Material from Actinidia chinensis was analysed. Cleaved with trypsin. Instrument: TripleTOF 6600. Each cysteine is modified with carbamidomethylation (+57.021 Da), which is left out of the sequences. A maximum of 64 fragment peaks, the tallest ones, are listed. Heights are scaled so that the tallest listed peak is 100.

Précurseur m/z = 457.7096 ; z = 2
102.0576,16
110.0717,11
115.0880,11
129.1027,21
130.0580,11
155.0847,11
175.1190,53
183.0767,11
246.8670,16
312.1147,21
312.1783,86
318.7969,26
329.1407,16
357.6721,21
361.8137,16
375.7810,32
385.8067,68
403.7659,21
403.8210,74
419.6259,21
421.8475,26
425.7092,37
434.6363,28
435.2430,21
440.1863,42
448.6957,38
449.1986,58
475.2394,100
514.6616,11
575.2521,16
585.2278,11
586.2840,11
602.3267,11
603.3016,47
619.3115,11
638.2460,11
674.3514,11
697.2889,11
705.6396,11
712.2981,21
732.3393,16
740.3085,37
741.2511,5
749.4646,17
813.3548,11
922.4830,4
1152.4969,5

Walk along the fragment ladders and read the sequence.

The precursor, m/z 457.7096 with charge state 2+, has neutral mass 913.405 Da.

We read the y series from the C-terminus, starting from water plus a proton (19.018):
y1 175.1190: +156.1012 = R
y2 312.1783: +137.0593 = H
y3 475.2394: +163.0611 = Y
y4 603.3016: +128.0622 = Q
y5 732.3393: +129.0377 = E
The gap from the last y ion to the whole peptide (MH+) is 182.07, which corresponds to residues left unassigned

The b series goes from the N-terminus, and its starting value is a proton (1.007):
b(n) 183.0767: +182.0694 = residues left unassigned
b(n) 312.1147: +129.0380 = E
b(n) 440.1863: +128.0716 = Q
b(n) 740.3085: +300.1222 = a gap that could be H + Y, or N + W
Between the last b ion and the whole peptide (MH+ - H2O): 156.09 = R

Partial sequence: <gap 182.0694>EQYHR.

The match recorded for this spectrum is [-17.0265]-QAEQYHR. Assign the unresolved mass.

[-17.0265]-QA accounts for the 182.0694 gap (calc. 182.069).
Peptide mass: 913.404 Da (calculated).

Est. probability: 0.99
Identified fragments: imm(H) 110.0717; y(1) 175.1190; b(2) 183.0767; b(3) 312.1147; y(2) 312.1783; y(5)-H2O++ 357.6721; b(4) 440.1863; precursor-H2O++ 448.6957; precursor-NH3++ 449.1986; y(3) 475.2394; b(5)-H2O 585.2278; y(4)-NH3 586.2840; y(4) 603.3016; y(5) 732.3393; b(6) 740.3085